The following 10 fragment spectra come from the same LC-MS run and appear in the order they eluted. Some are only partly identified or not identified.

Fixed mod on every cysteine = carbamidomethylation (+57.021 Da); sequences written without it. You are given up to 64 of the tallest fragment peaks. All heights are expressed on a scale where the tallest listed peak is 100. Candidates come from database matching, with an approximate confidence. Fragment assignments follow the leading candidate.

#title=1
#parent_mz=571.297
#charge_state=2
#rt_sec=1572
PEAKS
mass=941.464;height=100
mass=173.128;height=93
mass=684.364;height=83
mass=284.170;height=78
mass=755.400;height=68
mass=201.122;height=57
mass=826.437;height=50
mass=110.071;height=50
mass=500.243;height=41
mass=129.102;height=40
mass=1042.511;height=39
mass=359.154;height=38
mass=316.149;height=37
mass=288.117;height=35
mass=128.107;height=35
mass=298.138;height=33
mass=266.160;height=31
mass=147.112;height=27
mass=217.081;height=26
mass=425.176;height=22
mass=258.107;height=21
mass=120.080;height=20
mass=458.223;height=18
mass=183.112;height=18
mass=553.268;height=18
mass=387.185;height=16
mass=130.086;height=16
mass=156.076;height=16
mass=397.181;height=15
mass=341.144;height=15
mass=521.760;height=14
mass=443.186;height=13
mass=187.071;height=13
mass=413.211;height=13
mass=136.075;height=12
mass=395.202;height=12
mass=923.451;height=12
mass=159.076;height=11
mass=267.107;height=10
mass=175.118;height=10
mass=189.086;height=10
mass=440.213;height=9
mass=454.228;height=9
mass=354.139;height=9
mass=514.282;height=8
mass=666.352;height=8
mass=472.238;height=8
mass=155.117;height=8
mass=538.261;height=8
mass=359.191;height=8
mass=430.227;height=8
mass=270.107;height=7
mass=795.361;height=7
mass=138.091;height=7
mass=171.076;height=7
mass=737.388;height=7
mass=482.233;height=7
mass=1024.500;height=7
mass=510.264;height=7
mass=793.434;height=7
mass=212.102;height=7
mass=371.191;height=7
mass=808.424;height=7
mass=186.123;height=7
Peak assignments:
y1 +K 147.112
y2 +H 284.170
y3 +E 413.211
y4 +S 500.243
y6 +IA 684.364
y7 +A 755.400
y8 +A 826.437
y9 +D 941.464
y10 +T 1042.511
y10++ 521.760
b2 +VT 201.122
b3 +D 316.149
b4 +A 387.185
b5 +A 458.223
y1-H2O 129.102
y1-NH3 130.086
y2-H2O 266.160
y3-H2O 395.202
y4-H2O 482.233
y5-H2O 553.268
y6-H2O 666.352
y7-H2O 737.388
y8-H2O 808.424
y9-H2O 923.451
y10-H2O 1024.500
b2-H2O 183.112
b3-H2O 298.138
b5-H2O 440.213
a2 173.128
a4 359.191
a5 430.227
internal AS 159.076
internal DA 187.071
internal TD-CO 189.086
internal TD 217.081
internal DAA 258.107
internal EH 267.107
internal TDA-H2O 270.107
internal TDA 288.117
internal SEH 354.139
internal TDAA 359.154
internal DAAI 371.191
internal ASEH 425.176
imm H 110.071
Peptide: VTDAAIASEHK - confident

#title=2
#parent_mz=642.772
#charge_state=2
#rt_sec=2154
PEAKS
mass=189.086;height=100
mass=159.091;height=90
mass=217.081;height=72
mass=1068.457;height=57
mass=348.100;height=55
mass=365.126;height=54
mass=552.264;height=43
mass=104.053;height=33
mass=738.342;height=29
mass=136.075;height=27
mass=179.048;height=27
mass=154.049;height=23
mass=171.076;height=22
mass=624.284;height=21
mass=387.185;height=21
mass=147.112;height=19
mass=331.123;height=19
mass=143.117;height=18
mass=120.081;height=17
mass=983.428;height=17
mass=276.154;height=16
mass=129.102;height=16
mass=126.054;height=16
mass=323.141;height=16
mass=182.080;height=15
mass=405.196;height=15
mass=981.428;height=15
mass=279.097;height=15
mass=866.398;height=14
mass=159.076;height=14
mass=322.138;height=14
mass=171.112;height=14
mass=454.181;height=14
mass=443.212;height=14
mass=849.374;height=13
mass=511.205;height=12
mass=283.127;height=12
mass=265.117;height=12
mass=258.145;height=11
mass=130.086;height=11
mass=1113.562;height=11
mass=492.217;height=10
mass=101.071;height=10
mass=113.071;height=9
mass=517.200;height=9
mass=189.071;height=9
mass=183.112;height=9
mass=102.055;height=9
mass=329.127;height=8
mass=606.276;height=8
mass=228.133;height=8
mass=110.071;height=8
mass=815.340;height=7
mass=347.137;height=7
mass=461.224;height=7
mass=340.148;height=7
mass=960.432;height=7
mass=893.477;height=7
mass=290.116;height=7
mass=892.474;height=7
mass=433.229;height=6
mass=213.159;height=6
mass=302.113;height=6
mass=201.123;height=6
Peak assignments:
y1 +K 147.112
y2 +E 276.154
y3 +E 405.196
y4 +F 552.264
y5 +W 738.342
y6 +Q 866.398
y7 +D 981.428
y8 +S 1068.457
b2 +SE 217.081
y1-H2O 129.102
y1-NH3 130.086
y2-H2O 258.145
y3-H2O 387.185
y6-NH3 849.374
a2 189.086
internal SDQ 331.123
internal SDQW 517.200
imm Q 101.071
imm E 102.055
imm F 120.081
imm W 159.091
Peptide: SESDQWFEEK - confident

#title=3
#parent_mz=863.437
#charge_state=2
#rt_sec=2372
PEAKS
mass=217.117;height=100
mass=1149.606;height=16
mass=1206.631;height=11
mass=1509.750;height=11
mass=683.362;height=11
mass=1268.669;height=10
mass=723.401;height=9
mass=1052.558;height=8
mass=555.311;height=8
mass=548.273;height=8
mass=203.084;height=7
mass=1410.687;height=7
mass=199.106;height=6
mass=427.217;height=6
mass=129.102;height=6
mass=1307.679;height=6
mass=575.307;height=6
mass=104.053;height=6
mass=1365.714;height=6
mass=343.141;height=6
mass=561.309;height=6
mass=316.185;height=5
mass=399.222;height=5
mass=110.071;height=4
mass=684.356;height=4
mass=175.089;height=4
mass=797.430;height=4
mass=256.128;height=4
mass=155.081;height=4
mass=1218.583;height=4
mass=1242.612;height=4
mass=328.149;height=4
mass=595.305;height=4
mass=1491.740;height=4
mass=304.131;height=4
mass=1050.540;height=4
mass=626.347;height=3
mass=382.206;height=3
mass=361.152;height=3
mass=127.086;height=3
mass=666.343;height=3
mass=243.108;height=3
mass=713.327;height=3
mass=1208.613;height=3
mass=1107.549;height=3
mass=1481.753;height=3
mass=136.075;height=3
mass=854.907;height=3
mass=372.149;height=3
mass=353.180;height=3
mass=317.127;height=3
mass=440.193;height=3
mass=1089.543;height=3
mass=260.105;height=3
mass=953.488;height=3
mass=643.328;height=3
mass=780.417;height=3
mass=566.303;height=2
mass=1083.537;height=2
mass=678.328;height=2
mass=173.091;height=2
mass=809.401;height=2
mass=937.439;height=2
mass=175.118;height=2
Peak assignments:
y2 +PT 217.117
y3 +V 316.185
y6 +PTE 643.328
y12 1268.669
y13 +P 1365.714
y13++ 683.362
b2 +MA 203.084
b3 +T 304.131
b4 +G 361.152
b8 713.327
b11 +LEK 1083.537
b14 +PTE 1410.687
b15 +V 1509.750
y2-H2O 199.106
y4-H2O 427.217
b4-H2O 343.141
b5-H2O 440.193
b10-H2O 937.439
b15-H2O 1491.740
a2 175.089
a15 1481.753
internal GP-CO 127.086
internal GP 155.081
internal AT 173.091
internal TGP 256.128
internal PTE 328.149
internal TGPP 353.180
internal PPGTLE 595.305
internal PGTLEK 626.347
imm M 104.053
Peptide: MATGPPGTLEKPTEVPT - confident

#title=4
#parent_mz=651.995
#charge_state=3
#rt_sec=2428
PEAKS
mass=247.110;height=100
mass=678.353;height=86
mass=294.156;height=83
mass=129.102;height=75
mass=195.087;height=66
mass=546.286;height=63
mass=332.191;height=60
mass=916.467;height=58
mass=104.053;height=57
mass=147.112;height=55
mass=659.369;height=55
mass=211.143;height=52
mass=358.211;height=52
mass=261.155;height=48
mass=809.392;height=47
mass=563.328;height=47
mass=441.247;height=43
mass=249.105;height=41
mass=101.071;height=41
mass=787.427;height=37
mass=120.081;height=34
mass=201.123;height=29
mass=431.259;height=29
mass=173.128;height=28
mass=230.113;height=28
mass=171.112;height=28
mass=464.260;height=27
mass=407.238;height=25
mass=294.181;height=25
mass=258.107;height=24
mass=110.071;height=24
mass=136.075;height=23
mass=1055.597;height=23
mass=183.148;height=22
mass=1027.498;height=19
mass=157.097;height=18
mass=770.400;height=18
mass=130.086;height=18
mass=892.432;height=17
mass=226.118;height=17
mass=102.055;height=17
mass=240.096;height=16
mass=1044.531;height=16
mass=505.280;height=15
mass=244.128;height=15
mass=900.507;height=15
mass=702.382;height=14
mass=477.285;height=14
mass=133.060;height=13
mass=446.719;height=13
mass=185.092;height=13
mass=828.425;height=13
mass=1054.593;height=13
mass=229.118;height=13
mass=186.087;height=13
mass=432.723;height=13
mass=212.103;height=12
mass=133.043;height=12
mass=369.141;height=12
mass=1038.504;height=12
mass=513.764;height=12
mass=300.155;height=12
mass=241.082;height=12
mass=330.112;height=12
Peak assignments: no ion series assigned
Peptide: none found

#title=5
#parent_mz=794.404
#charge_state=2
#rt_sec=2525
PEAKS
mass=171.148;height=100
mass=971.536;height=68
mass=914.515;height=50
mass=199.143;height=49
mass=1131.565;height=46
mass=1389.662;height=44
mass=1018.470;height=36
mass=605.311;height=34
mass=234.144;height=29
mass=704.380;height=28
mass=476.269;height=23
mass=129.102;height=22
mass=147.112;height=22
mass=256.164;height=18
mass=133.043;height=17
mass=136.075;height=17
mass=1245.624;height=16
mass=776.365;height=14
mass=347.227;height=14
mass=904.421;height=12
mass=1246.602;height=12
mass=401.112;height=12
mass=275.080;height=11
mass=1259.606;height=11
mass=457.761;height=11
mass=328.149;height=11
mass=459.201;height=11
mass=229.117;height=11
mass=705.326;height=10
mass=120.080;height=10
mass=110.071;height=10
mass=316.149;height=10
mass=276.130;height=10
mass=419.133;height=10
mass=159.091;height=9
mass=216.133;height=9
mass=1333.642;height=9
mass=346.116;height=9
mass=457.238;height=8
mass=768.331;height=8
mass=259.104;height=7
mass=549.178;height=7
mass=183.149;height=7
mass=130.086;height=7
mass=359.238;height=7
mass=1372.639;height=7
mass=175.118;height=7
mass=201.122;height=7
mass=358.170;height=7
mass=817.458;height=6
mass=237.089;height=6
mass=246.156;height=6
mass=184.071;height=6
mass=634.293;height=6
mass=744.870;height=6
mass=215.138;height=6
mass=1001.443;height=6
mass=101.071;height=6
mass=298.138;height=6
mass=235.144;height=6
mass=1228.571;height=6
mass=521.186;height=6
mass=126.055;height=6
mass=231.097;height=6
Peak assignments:
y1 +K 147.112
y2 +S 234.144
y3 +L 347.227
y4 +E 476.269
y5 +E 605.311
y6 +V 704.380
y7 +I 817.458
y8 +P 914.515
y8++ 457.761
y9 +G 971.536
y10 +C 1131.565
y13 +GSN 1389.662
y14++ +V 744.870
b2 +VV 199.143
b3 +G 256.164
b5 +SN 457.238
y1-H2O 129.102
y1-NH3 130.086
y2-H2O 216.133
y11-NH3 1228.571
y13-NH3 1372.639
a2 171.148
internal LS 201.122
internal VE 229.117
internal GSN 259.104
internal NC 275.080
internal VGSN 358.170
internal GSNC 419.133
imm C(cam) 133.043
Peptide: VVGSNCGPIVEELSK - confident

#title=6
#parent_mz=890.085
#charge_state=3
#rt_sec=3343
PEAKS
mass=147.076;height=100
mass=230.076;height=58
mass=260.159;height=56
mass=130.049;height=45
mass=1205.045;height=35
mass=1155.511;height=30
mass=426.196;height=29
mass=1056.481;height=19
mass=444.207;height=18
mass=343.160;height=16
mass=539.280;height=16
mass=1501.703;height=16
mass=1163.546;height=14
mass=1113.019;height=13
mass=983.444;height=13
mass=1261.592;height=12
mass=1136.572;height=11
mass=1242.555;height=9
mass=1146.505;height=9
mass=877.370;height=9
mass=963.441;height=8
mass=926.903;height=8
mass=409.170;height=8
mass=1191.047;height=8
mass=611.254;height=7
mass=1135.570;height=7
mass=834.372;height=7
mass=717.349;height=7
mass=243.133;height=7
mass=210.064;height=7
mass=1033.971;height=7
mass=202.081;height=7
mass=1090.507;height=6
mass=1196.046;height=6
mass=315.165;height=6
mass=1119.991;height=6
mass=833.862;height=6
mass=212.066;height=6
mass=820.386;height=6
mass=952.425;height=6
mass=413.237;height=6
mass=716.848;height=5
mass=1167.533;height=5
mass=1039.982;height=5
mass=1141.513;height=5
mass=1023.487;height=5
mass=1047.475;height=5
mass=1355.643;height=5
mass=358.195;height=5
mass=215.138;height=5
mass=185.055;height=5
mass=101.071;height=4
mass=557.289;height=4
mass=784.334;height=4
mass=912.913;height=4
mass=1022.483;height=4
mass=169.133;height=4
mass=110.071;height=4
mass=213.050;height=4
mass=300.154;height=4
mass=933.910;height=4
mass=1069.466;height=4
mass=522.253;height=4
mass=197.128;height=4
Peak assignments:
y1 +Q 147.076
y2 +L 260.159
y14 1501.703
y17++ +ADH 912.913
y18++ +T 963.441
y19++ +W 1056.481
y20++ +L 1113.019
y21++ +T 1163.546
b2 +DN 230.076
b3 +L 343.160
b4 +T 444.207
b5 +L 557.289
b10 1167.533
b19++ 1069.466
b20++ +T 1119.991
b21++ +A 1155.511
b22++ +V 1205.045
b23++ +L 1261.592
y1-NH3 130.049
y2-NH3 243.133
y4-NH3 413.237
y19-H2O++ 1047.475
b2-H2O 212.066
b2-NH3 213.050
b4-H2O 426.196
b5-H2O 539.280
b21-H2O++ 1146.505
b22-H2O++ 1196.046
a2 202.081
a3 315.165
internal LT-H2O 197.128
internal LT 215.138
imm Q 101.071
imm H 110.071
Peptide: DNLTLWTADHPSEEADRGETAVLQ - confident

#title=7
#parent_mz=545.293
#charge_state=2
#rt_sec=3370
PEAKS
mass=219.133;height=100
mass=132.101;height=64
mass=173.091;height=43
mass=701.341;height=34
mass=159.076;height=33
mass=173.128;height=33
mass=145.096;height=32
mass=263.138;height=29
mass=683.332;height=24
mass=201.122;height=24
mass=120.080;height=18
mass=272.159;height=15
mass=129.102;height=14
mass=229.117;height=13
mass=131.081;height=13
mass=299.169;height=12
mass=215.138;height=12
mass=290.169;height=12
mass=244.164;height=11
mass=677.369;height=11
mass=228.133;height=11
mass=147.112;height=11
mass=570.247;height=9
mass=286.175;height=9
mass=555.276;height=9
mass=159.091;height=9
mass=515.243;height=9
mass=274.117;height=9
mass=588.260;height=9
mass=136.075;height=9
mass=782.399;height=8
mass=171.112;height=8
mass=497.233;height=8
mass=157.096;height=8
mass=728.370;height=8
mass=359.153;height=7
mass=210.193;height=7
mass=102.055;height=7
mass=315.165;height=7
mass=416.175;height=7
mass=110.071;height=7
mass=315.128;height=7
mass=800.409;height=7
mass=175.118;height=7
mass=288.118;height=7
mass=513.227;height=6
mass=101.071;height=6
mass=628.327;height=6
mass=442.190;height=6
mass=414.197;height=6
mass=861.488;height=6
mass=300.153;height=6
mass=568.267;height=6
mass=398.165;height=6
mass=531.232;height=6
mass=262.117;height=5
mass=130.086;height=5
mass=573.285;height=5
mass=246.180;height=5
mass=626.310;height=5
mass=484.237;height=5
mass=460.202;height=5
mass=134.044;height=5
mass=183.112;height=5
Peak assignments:
y1 +L 132.101
y2 +S 219.133
y3 +A 290.169
b2 +TA 173.091
b3 +I 286.175
b6 +TDA 573.285
b8 +AG 701.341
b9 +V 800.409
y2-H2O 201.122
y3-H2O 272.159
b5-H2O 484.237
b6-H2O 555.276
b7-H2O 626.310
b8-H2O 683.332
b9-H2O 782.399
a2 145.096
internal GV-CO 129.102
internal AS-CO 131.081
internal GV 157.096
internal AS 159.076
internal VA 171.112
internal IT 215.138
internal AGV 228.133
internal TDA 288.118
internal AAGV 299.169
internal DAAG 315.128
internal GVAS 315.165
internal TDAA 359.153
Peptide: TAITDAAGVASL - confident

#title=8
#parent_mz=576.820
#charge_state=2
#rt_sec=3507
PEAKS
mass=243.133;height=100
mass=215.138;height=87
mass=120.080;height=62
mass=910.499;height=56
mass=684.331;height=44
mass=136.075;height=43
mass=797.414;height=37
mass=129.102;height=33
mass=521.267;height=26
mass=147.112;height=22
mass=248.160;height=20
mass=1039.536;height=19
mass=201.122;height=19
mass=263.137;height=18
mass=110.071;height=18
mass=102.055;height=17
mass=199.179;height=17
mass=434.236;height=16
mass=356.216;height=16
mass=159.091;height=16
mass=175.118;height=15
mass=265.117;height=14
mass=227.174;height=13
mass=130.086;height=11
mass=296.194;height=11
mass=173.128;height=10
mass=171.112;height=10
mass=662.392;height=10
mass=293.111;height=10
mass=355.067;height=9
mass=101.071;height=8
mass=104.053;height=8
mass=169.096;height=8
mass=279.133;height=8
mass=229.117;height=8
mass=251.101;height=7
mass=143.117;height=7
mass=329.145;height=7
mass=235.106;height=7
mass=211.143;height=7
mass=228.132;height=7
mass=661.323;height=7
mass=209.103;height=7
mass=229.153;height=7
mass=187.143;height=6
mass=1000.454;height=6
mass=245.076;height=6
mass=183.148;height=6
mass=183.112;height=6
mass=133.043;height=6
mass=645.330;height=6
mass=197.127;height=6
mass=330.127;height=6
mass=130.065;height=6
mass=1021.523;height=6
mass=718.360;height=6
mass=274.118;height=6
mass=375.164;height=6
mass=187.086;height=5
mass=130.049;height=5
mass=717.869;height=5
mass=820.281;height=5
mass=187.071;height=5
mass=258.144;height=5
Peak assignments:
y1 +K 147.112
y2 +T 248.160
y3 +W 434.236
y4 +S 521.267
y5 +Y 684.331
y6 +L 797.414
y7 +L 910.499
y8 +E 1039.536
b2 +IE 243.133
b3 +L 356.216
y1-H2O 129.102
y1-NH3 130.086
y8-H2O 1021.523
a2 215.138
internal LL-CO 199.179
internal LL 227.174
internal YS 251.101
internal SW 274.118
internal SWT 375.164
imm E 102.055
imm Y 136.075
imm W 159.091
Peptide: IELLYSWTK - confident

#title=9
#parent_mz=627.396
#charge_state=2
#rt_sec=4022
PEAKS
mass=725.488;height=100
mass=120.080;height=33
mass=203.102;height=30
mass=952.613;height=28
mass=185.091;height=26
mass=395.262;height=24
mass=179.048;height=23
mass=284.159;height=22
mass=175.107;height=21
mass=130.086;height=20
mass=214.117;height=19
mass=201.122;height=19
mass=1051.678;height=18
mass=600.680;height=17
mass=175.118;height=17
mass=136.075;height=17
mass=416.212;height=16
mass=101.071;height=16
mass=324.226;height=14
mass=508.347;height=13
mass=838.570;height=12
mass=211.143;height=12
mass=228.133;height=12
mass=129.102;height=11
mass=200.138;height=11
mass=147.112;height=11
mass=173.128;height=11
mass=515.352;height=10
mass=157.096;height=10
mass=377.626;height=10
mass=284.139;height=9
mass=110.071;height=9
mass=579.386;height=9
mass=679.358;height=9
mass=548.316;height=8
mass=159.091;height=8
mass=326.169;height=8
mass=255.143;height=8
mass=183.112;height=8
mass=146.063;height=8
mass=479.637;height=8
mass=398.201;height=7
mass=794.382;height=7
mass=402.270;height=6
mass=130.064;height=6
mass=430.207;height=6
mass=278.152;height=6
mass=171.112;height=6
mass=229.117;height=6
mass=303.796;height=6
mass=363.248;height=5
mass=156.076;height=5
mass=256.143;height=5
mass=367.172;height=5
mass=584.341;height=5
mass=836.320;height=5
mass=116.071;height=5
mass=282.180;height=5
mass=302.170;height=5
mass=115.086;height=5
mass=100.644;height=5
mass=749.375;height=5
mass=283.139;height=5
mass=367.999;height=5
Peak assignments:
y1 +K 147.112
y4 +ALA 402.270
y5 +L 515.352
y7 +PL 725.488
y7++ 363.248
y8 +I 838.570
y9 +N 952.613
y10 +V 1051.678
b2 +TT 203.102
b3 +V 302.170
b4 +N 416.212
y1-H2O 129.102
y1-NH3 130.086
y2-H2O 200.138
y2-NH3 201.122
b2-H2O 185.091
b3-H2O 284.159
b4-H2O 398.201
a2 175.107
internal IP 211.143
internal VN 214.117
internal NI 228.133
internal IPL 324.226
internal PLLA 395.262
internal PLLAL 508.347
internal PLLALA 579.386
Peptide: TTVNIPLLALAK - confident

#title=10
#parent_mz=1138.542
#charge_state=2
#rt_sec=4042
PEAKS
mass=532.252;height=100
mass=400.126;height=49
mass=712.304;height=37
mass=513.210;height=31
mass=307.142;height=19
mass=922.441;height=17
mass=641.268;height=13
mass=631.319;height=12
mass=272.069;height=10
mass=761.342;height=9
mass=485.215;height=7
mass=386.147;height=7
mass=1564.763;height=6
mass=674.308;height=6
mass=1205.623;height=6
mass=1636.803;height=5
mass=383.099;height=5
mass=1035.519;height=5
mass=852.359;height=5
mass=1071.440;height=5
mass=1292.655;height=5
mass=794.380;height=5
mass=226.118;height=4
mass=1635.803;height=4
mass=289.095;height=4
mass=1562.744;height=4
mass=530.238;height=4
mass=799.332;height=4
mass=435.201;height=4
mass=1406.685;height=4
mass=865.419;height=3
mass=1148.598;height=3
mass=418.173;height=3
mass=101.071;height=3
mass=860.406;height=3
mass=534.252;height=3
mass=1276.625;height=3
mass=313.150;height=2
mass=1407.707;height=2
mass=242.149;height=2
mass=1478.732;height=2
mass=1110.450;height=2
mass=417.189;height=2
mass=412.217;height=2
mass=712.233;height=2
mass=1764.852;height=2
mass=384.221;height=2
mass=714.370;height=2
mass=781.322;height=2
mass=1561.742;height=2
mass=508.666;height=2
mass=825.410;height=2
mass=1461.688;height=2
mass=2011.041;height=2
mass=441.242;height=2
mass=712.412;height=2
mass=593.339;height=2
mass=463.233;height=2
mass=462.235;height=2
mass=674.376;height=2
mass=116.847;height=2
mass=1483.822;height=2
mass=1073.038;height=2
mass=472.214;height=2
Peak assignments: no ion series assigned
Peptide: no peptide assigned

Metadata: Sample origin: Actinia fragacea. Conditions of this sample: extract: SDT buffer protein extract, trypsin digest. The peptides result from digestion with trypsin. Mass spectrometer used: Q Exactive HF.